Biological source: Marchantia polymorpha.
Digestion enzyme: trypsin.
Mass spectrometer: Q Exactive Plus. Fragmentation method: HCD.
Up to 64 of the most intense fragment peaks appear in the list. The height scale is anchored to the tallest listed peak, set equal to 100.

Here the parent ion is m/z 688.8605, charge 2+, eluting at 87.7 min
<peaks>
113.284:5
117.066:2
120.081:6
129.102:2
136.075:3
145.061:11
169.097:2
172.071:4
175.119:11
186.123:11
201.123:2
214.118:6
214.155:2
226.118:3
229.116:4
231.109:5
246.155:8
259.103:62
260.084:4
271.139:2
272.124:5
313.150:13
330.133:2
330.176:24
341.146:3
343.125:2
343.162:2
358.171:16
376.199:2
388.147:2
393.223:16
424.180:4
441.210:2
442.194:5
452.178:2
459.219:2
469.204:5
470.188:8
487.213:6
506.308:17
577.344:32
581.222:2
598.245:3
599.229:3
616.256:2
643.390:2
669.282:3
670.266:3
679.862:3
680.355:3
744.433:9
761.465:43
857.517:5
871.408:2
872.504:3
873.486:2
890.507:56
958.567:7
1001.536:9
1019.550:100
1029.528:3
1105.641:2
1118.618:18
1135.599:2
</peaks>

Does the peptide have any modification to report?
No, there is none to report.

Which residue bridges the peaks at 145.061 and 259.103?
The residue matching the gap of 114.042 is asparagine (N), residue mass 114.043.

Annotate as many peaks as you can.
175.119 (y1), 246.155 (y2), 393.223 (y3), 506.308 (y4), 577.344 (y5), 761.465 (y7), 890.507 (y8), 1019.550 (y9), 1118.618 (y10), 145.061 (b2), 259.103 (b3), 358.171 (b4), 487.213 (b5), 616.256 (b6), 871.408 (b9), 376.199 (y3-NH3), 744.433 (y7-NH3), 872.504 (y8-H2O), 873.486 (y8-NH3), 1001.536 (y9-H2O), 341.146 (b4-NH3), 469.204 (b5-H2O), 470.188 (b5-NH3), 598.245 (b6-H2O), 599.229 (b6-NH3), 669.282 (b7-H2O), 670.266 (b7-NH3), 117.066 (a2), 231.109 (a3), 330.176 (a4), 459.219 (a5), 679.862 (p-H2O^2), 172.071 (internal GN), 186.123 (internal NV-CO), 201.123 (internal VE-CO), 214.118 (internal NV), 229.116 (internal VE), 271.139 (internal GNV), 343.162 (internal NVE), 120.081 (immonium F)

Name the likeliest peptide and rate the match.
SGNVEEALALFAR (99%)

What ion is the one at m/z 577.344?
The peak at m/z 577.344 is the ion y5, which here means the last 5 residues (ALFAR), charge 1+.

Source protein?
Smr domain-containing protein (Mp_1g08510, A0AAF6AMY9), residues 424 to 436 (not unique: other genes encoding it, 1).

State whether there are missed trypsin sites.
Missed sites: 0.